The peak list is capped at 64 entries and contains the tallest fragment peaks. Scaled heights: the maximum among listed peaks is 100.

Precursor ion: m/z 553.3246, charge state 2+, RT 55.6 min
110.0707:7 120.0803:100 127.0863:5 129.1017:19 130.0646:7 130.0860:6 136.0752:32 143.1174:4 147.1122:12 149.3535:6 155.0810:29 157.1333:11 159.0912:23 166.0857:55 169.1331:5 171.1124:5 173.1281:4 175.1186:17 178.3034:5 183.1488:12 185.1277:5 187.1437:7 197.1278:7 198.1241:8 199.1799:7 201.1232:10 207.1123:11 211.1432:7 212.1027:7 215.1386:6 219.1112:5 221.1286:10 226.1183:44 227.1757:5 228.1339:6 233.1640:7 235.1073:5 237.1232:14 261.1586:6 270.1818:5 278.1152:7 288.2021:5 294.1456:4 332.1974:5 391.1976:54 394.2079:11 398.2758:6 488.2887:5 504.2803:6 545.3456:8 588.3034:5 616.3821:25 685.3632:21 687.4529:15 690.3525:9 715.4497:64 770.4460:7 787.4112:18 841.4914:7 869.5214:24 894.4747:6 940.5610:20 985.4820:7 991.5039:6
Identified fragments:
- 166.0857: y1
- 237.1232: y2
- 294.1456: y3
- 391.1976: y4
- 398.2758: b4
- 545.3456: b5
- 616.3821: b6
- 715.4497: b7
- 869.5214: b9
- 940.5610: b10
- 219.1112: y2-H2O
- 687.4529: a7
- 127.0863: int PG-CO
- 143.1174: int AV-CO
- 155.0810: int PG
- 169.1331: int VP-CO
- 171.1124: int AV
- 197.1278: int VP
- 226.1183: int PGA
- 233.1640: int LF-CO
- 261.1586: int LF
- 270.1818: int GVL
- 332.1974: int LFA
- 120.0803: immonium F
Sequence: KGVLFAVPGAF
Estimated confidence: 99%
Modified residues: none; Theoretical neutral mass: 1104.6332 Da; Cleavages seen: 7 of 10; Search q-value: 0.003; Measured neutral mass: 1104.635 Da; Cleavage: one end was not made by the enzyme

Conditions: The protease used was trypsin. The instrument used was Orbitrap Fusion Lumos.